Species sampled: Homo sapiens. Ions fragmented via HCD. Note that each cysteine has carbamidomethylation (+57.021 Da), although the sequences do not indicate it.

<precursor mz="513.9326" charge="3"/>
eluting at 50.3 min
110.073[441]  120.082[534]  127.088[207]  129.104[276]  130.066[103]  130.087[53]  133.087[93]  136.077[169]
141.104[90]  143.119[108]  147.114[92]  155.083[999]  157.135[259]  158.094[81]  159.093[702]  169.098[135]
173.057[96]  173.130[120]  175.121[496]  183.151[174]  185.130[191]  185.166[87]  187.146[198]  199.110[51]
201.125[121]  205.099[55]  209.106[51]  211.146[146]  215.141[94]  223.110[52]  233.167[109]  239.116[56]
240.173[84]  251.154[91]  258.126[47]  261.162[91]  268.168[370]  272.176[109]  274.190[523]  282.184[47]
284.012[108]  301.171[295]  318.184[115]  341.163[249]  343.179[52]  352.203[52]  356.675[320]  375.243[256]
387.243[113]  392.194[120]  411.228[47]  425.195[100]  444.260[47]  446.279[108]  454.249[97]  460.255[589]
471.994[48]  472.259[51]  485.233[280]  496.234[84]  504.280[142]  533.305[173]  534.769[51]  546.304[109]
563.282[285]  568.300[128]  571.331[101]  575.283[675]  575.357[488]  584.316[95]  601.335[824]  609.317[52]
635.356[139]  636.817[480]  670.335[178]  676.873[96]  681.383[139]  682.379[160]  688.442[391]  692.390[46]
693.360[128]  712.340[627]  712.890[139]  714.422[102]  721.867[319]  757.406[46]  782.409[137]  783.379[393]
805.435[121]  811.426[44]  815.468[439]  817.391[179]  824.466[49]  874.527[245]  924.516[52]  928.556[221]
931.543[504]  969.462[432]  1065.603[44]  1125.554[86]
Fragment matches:
y1 +R	175.12
y2 +V	274.19
y4 +GE	460.26
y5 +N[Deamidated]	575.28
y6 +H	712.34
y6++	356.68
y7 +A	783.38
y7++	392.19
y8 +W	969.46
y8++	485.23
y9++ +V	534.77
y10 +G	1125.55
y10++	563.28
y11++ +F	636.82
y12++ +L	693.36
y13++ +G	721.87
b2 +PG	155.08
b3 +L	268.17
b5 +FG	472.26
b6 +V	571.33
b7 +W	757.41
y1-NH3	158.09
b5-H2O	454.25
a2	127.09
a3	240.17
internal-N[Deamidated]G	173.06
internal-FG	205.10
internal-AH	209.11
internal-LF-CO	233.17
internal-WA	258.13
internal-LF	261.16
internal-GLF	318.18
internal-GVW	343.18
immonium H	110.07
immonium F	120.08
immonium W	159.09
Peptide candidates: {"PGLFGVWAHN[Deamidated]GEVR": "very high, 99%"}
Formula: C71H102N20O19
Precursor error: +8.4 ppm
Cleavages seen: 12 of 13